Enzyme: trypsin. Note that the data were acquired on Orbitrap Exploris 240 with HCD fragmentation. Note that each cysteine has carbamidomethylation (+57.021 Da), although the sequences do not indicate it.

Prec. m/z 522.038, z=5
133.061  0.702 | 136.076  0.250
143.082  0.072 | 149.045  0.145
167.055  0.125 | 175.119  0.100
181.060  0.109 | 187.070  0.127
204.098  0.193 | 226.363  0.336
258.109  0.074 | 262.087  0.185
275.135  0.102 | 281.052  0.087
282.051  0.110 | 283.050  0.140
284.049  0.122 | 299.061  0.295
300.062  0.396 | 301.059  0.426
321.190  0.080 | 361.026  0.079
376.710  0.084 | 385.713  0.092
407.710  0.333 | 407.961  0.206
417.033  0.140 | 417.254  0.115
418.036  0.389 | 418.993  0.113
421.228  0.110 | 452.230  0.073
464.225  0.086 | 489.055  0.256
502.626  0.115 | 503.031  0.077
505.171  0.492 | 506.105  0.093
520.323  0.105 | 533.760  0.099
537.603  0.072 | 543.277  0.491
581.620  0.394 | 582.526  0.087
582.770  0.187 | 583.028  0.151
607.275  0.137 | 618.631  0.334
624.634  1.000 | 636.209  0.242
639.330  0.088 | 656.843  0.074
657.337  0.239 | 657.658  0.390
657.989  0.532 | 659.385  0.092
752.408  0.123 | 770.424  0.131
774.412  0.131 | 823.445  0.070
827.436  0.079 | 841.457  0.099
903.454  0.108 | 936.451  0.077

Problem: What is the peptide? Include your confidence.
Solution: NM[+15.9949]QDMVEDYRNKYEDEINKR
Reliability: very likely, 95%

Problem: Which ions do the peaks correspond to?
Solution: 136.076 imm Y, 175.119 y1, 262.087 b2, 321.190 y5-H2O++, 417.254 y3, 452.230 y7++, 505.171 b4, 533.760 y8++, 543.277 y12+++, 581.620 y13+++, 624.634 y14+++, 636.209 b5, 657.658 y15+++, 657.989 y15+++ iso1, 659.385 y5, 774.412 y6, 903.454 y7, 936.451 y14++

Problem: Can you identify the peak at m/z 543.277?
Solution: That's y12+++ at m/z 543.277, in other words the last 12 residues (YRNKYEDEINKR), charge 3+.